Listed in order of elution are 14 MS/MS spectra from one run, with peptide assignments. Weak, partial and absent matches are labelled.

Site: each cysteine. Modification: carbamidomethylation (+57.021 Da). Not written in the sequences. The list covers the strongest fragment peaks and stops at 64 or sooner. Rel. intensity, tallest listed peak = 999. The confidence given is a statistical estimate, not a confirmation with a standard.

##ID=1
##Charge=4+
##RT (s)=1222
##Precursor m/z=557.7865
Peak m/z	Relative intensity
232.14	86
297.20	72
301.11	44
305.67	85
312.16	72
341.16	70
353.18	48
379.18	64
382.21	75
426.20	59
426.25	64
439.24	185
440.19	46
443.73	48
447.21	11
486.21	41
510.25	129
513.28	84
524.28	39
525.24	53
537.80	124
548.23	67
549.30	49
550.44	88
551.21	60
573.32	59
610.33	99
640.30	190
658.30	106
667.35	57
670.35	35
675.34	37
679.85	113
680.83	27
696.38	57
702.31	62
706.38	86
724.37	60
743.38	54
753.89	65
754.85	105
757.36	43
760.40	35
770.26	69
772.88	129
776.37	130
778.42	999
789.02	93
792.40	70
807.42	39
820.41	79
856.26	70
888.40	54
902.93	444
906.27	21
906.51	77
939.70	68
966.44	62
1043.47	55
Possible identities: {"EAAKEEPVDNAPAKPAPSGPPR": "highly likely"}
Precursor error: -2.9 ppm
Ion assignments: 305.67 (y6²⁺); 382.21 (b4-H2O); 426.20 (int(PVDN)); 426.25 (y4); 513.28 (y5); 524.28 (y16³⁺); 537.80 (y11²⁺); 573.32 (y12²⁺); 610.33 (y6); 640.30 (b6-H2O); 658.30 (b6); 743.38 (parent³⁺); 760.40 (y8-H2O); 778.42 (y8); 906.51 (y9)

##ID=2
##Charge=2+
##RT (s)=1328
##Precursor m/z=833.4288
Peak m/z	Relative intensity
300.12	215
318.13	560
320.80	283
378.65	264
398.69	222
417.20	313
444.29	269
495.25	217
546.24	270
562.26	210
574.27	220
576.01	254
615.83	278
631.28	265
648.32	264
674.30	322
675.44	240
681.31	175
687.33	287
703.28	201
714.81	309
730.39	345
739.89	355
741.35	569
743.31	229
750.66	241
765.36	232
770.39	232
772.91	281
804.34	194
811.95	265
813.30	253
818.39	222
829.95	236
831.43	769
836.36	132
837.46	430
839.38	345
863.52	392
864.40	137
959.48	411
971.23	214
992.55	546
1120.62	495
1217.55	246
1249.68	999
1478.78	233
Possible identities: {"STEVEQESTTSVLKK": "highly likely"}
Precursor error: -2.3 ppm
Ion assignments: 300.12 (b3-H2O); 318.13 (b3); 417.20 (b4); 546.24 (b5); 674.30 (b6); 675.44 (y6); 730.39 (y13-H2O²⁺); 863.52 (y8); 992.55 (y9); 1120.62 (y10); 1249.68 (y11)

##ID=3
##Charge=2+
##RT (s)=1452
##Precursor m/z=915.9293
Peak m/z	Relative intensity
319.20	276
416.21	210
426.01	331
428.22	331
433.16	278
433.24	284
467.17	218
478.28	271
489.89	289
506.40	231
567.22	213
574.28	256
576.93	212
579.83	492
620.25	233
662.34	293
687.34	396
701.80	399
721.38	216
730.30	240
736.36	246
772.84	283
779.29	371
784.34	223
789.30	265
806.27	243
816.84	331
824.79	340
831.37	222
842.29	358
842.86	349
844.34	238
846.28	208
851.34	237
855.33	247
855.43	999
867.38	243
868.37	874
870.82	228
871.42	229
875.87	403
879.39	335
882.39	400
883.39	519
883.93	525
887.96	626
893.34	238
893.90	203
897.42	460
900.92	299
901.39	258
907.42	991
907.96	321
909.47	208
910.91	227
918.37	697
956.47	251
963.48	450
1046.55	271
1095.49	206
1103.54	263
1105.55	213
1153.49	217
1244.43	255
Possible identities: {"GLGLHEEVQPSM[Oxidation]DSSTK": "highly likely"}
Precursor error: -1.4 ppm
Ion assignments: 478.28 (b5); 574.28 (b11²⁺); 736.36 (b7); 842.86 (b16²⁺); 851.34 (y8-NH3); 868.37 (y8); 883.93 (parent-CH4SO²⁺); 907.42 (parent-NH3²⁺); 963.48 (b9); 1095.49 (y10)

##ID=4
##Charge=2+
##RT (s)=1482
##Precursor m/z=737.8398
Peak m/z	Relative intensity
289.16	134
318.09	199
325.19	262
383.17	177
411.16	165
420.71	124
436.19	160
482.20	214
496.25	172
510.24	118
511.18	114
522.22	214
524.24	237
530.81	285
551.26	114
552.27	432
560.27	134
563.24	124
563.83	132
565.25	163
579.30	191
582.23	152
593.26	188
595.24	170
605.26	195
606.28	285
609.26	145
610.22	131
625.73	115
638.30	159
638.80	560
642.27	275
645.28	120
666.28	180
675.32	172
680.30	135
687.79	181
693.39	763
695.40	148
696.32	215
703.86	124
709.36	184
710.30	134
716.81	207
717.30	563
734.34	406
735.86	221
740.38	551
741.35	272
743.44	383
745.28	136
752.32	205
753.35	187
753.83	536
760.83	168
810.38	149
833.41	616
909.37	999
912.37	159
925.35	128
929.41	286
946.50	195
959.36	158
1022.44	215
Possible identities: {"SDDPNLVQNTTDR": "highly likely"}
Precursor error: -3.1 ppm
Ion assignments: 318.09 (b3); 325.19 (int(PNL)); 511.18 (b5-H2O); 579.30 (y10²⁺); 606.28 (y5); 642.27 (b6); 734.34 (y6); 741.35 (b7); 833.41 (y7); 946.50 (y8)

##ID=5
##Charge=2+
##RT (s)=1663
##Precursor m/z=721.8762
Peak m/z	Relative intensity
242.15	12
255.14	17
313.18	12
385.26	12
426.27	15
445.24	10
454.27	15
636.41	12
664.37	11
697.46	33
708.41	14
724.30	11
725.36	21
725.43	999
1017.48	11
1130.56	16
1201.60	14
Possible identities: {"IQAIGSEAEVNPSK": "highly likely"}
Precursor error: -2.4 ppm
Ion assignments: 242.15 (b2); 313.18 (b3); 426.27 (b4); 445.24 (y4); 1017.48 (y10); 1130.56 (y11); 1201.60 (y12)

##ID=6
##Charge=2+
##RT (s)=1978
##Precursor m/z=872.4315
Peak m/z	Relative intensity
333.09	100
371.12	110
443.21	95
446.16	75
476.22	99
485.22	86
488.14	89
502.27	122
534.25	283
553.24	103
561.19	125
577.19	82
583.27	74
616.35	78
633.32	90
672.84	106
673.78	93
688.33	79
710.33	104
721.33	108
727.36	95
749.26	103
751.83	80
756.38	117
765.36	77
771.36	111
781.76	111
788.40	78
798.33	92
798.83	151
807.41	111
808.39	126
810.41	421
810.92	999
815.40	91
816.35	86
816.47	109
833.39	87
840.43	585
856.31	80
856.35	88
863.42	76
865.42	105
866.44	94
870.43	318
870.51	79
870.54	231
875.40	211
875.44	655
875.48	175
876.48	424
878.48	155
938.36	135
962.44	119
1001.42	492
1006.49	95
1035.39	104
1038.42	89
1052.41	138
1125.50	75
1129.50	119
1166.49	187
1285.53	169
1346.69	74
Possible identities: {"M[Oxidation]LAGLLKPDDTEGPDR": "about even"}
Ion assignments: 502.27 (b5); 840.43 (parent-CH4SO²⁺); 863.42 (parent-H2O²⁺); 1001.42 (y9); 1129.50 (y10)

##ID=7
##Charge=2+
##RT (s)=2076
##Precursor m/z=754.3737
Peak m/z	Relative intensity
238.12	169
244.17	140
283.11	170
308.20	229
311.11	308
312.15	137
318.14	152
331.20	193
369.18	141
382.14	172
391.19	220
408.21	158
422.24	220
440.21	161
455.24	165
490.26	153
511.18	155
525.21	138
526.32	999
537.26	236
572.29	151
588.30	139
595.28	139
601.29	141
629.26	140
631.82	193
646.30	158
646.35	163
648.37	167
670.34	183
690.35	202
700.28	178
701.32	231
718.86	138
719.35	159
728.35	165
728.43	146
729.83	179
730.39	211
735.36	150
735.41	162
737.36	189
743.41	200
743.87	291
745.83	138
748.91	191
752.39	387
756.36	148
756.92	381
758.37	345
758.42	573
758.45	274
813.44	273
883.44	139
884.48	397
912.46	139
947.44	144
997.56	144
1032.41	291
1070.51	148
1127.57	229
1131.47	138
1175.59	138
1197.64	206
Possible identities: {"M[Oxidation]YAEIAASNPIPSK": "highly likely"}
Precursor error: -4.0 ppm
Ion assignments: 283.11 (a2); 311.11 (b2); 318.14 (b3-CH4SO); 331.20 (y3); 382.14 (b3); 511.18 (b4); 813.44 (y8); 884.48 (y9); 997.56 (y10); 1197.64 (y12)

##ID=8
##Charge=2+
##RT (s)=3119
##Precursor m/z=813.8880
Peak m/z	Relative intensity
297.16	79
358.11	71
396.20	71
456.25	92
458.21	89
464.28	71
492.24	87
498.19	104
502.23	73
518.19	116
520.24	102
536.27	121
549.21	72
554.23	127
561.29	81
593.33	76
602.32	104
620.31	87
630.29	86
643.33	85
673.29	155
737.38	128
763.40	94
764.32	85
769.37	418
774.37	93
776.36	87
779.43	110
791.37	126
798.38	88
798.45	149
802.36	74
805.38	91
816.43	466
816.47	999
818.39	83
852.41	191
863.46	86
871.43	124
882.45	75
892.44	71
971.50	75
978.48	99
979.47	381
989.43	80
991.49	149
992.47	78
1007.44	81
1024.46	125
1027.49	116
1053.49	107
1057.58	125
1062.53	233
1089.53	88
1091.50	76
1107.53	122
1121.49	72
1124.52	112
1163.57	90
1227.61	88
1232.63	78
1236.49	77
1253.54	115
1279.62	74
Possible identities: {"SGFDLQSEEM[Oxidation]NLLK": "highly likely"}
Precursor error: +0.5 ppm
Ion assignments: 492.24 (a5); 502.23 (b5-H2O); 520.24 (b5); 763.40 (y6); 892.44 (y7); 979.47 (y8); 1107.53 (y9)

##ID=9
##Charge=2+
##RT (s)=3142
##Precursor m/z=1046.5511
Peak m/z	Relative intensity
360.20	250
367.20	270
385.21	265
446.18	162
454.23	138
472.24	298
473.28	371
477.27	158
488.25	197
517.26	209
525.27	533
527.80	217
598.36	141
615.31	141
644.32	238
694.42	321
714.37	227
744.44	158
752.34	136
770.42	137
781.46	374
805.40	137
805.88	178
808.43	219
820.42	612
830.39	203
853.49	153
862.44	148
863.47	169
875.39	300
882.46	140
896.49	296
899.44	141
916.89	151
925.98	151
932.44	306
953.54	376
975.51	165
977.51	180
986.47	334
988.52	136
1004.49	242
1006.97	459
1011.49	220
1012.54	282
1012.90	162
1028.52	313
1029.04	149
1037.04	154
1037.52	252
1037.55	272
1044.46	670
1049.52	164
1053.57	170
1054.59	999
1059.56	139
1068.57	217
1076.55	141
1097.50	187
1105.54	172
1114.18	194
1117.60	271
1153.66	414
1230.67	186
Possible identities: {"LQTQYDLLTGQSSALIQGR": "highly likely"}
Precursor error: -4.0 ppm
Ion assignments: 360.20 (y3); 454.23 (b4-NH3); 473.28 (y4); 744.44 (y7); 862.44 (b7); 925.98 (y17²⁺); 975.51 (b8); 1037.55 (parent-H2O²⁺); 1076.55 (b9); 1117.60 (y11); 1230.67 (y12)

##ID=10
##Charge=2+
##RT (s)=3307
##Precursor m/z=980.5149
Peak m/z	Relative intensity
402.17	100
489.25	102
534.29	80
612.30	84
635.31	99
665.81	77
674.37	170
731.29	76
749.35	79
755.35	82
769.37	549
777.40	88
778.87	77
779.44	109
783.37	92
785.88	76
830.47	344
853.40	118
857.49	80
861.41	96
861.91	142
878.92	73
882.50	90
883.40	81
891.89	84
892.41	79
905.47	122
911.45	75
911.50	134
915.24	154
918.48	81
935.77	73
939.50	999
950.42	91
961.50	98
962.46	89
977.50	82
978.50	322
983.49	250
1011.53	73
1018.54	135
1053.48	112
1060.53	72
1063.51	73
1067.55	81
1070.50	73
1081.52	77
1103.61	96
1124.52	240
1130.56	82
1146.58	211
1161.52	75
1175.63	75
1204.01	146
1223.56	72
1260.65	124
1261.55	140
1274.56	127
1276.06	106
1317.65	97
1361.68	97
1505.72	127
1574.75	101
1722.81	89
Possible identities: {"EVILGSTSLDDPPQFITK": "highly likely"}
Precursor error: -2.5 ppm
Ion assignments: 830.47 (y7); 882.50 (b9-H2O); 1060.53 (y9); 1130.56 (b11); 1260.65 (y11); 1361.68 (y12); 1505.72 (y14)

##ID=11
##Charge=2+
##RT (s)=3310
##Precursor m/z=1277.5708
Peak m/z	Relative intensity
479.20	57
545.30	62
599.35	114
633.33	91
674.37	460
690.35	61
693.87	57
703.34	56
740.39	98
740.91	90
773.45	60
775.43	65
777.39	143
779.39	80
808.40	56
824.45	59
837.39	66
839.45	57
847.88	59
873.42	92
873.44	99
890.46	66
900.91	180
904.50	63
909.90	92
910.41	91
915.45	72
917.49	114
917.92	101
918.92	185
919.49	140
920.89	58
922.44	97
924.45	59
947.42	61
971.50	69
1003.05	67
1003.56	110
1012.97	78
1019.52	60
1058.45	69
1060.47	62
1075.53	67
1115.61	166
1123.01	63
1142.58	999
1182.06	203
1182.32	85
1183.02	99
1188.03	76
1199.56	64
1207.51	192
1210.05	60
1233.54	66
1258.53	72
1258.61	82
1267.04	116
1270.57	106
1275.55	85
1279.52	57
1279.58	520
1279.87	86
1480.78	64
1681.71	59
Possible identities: {"FGGNEVVAVYYPEDKFEQGDYGA": "about even"}
Ion assignments: 703.34 (b7); 873.44 (b9); 1123.01 (b20²⁺); 1199.56 (b11); 1258.53 (y11); 1279.58 (b12-NH3); 1681.71 (y14)

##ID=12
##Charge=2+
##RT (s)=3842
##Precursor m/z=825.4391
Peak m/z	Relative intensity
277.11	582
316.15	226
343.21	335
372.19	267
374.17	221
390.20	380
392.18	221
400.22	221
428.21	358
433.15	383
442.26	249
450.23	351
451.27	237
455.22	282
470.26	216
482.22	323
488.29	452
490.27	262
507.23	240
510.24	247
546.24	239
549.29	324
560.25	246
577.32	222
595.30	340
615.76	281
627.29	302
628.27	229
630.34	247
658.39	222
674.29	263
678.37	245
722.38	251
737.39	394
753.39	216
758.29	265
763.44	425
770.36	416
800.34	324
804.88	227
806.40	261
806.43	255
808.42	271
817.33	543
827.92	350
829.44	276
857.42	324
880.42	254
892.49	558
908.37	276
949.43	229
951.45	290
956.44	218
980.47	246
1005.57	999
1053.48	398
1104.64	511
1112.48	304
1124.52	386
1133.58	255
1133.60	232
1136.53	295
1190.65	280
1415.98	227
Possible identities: {"DTDTLVLEAQILYR": "highly likely"}
Precursor error: -2.2 ppm
Ion assignments: 433.15 (b4); 451.27 (y3); 546.24 (b5); 627.29 (b6-H2O); 763.44 (y6); 892.49 (y7); 1005.57 (y8); 1104.64 (y9)

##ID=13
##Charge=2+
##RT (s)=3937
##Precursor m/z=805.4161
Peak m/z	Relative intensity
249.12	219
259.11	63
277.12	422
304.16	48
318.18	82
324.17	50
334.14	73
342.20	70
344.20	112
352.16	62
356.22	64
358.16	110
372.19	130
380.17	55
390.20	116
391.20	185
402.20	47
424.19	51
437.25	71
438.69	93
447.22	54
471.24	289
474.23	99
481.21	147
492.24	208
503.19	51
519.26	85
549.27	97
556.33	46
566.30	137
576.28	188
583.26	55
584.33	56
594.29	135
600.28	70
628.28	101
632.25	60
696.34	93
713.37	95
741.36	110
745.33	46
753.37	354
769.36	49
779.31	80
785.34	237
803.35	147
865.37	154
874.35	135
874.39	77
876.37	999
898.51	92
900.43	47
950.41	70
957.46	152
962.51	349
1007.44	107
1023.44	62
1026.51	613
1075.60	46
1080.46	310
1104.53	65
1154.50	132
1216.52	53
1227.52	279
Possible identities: {"LDLELPALLYM[Oxidation]M[Oxidation]R": "highly likely"}
Precursor error: -4.9 ppm
Ion assignments: 342.20 (b3); 471.24 (b4); 584.33 (b5); 632.25 (y4); 745.33 (y5); 962.51 (y8-CH4SO); 1026.51 (y8); 1075.60 (y9-CH4SO)

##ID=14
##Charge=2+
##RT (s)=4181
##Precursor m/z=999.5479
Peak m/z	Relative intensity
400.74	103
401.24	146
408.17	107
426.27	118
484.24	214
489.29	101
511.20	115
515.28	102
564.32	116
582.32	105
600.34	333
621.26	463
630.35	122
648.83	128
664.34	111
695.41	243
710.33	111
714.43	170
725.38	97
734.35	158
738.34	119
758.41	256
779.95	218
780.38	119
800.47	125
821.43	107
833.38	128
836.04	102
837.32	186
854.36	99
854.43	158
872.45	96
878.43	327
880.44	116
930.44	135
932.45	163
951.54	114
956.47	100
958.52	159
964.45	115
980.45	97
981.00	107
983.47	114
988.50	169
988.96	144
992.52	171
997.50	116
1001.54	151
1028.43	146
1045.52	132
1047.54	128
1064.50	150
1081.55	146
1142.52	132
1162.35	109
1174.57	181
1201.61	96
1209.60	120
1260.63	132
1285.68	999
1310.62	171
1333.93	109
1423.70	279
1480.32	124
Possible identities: {"ALQISSIPDILLLPSDM[Oxidation]R": "highly likely"}
Precursor error: -2.7 ppm
Ion assignments: 401.24 (int(ISSI)); 426.27 (b4); 582.32 (b6-H2O); 600.34 (b6); 621.26 (y5); 695.41 (b7-H2O); 734.35 (y6); 1285.68 (y11)

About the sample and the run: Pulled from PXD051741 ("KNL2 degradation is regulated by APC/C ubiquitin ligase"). The sample was sourced from Arabidopsis thaliana. Recorded for this sample: extract: IgG bead affinity purification, in-gel tryptic digest. The protease used was trypsin. Spectra were acquired on maXis.